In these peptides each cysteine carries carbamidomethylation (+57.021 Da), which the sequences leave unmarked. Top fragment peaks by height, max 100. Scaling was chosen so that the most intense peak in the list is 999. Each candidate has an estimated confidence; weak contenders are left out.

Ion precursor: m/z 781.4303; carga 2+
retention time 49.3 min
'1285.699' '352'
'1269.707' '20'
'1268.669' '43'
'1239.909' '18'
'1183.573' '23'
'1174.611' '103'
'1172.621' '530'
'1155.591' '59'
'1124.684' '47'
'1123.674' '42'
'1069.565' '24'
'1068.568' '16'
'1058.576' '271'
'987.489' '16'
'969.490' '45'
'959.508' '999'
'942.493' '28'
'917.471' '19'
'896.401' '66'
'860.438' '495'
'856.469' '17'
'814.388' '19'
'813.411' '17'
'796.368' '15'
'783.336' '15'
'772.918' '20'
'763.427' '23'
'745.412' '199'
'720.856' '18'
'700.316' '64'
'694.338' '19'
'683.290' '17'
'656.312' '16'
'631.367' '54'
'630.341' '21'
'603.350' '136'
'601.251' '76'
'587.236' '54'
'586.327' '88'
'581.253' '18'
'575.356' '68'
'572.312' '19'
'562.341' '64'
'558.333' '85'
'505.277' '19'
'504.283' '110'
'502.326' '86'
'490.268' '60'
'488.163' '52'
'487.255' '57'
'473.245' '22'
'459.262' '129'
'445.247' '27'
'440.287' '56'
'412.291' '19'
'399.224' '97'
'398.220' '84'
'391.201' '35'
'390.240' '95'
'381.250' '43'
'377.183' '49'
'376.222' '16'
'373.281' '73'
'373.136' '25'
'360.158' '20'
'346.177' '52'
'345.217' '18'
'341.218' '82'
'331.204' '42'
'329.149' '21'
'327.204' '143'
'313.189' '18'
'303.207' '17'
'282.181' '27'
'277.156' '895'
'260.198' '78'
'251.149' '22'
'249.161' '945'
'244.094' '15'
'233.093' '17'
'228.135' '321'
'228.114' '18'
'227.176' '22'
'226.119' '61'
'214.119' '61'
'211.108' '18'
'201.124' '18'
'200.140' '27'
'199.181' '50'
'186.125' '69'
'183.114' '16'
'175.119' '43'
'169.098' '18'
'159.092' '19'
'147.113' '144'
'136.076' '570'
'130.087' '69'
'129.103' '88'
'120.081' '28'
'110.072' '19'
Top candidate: YLLNVVDNEELIK 99%
Mods: none | Intensity explained: 78% | Bonds covered: 11 of 12 | From protein: Kelch-like protein 29 (KLHL29, Q96CT2) | Location: 532-544 | Precursor neutral mass: 1560.846 Da
Annotated peaks: 129.103 y1-H2O, 130.087 y1-NH3, 136.076 Imm-Y, 147.113 y1, 186.125 int(NV-CO), 199.181 int(LL-CO), 200.140 int(LN-CO), 214.119 int(NV), 227.176 int(LL), 228.135 int(LN), 244.094 int(NE), 249.161 a2, 260.198 y2, 277.156 b2, 313.189 int(NVV), 327.204 int(LNV), 329.149 int(VDN), 341.218 int(LLN), 373.136 int(NEE), 373.281 y3, 390.240 b3, 440.287 int(LLNV), 487.255 b4-NH3, 488.163 int(DNEE), 502.326 y4, 504.283 b4, 575.356 a5, 586.327 b5-NH3, 603.350 b5, 631.367 y5, 745.412 y6, 772.918 precursor-NH3^2, 860.438 y7, 959.508 y8, 1058.576 y9, 1155.591 y10-NH3, 1172.621 y10, 1268.669 y11-NH3, 1285.699 y11

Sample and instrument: Species of origin: Homo sapiens. Fragmented using HCD.